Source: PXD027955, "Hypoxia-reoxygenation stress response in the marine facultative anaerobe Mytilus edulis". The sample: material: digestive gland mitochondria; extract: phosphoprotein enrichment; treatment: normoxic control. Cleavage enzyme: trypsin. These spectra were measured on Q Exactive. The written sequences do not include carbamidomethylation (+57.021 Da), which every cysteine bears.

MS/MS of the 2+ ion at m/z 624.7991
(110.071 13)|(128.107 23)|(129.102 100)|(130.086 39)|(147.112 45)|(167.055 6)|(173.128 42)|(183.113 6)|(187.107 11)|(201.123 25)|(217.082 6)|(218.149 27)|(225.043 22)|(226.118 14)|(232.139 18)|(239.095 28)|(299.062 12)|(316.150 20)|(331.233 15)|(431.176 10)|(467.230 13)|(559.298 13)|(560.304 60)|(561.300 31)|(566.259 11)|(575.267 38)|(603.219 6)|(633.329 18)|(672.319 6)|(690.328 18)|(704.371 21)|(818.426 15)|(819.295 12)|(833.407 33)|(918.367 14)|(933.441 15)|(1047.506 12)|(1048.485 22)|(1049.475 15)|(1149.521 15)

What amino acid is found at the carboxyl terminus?
K, that is, lysine.

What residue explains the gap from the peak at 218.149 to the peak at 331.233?
gap=113.084; residue=leucine or isoleucine (L/I); residue mass=113.084

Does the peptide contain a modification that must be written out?
No modification to report.

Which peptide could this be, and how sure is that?
1) VTDDKEDDLAK [almost certain]

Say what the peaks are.
* 147.11 = y1
* 218.15 = y2
* 331.23 = y3
* 690.33 = y6
* 818.43 = y7
* 933.44 = y8
* 467.23 = y8^2
* 1048.49 = y9
* 1149.52 = y10
* 575.27 = y10^2
* 201.12 = b2
* 316.15 = b3
* 431.18 = b4
* 918.37 = b8
* 129.10 = y1-H2O
* 130.09 = y1-NH3
* 672.32 = y6-H2O
* 566.26 = y10-H2O^2
* 183.11 = b2-H2O
* 173.13 = a2
* 217.08 = int(TD)
Probably co-isolated: LSDVEATGKDGR (2+, m/z 624.32): y2 232.14, y6 633.33, y7 704.37, y8 833.41, y10 1047.51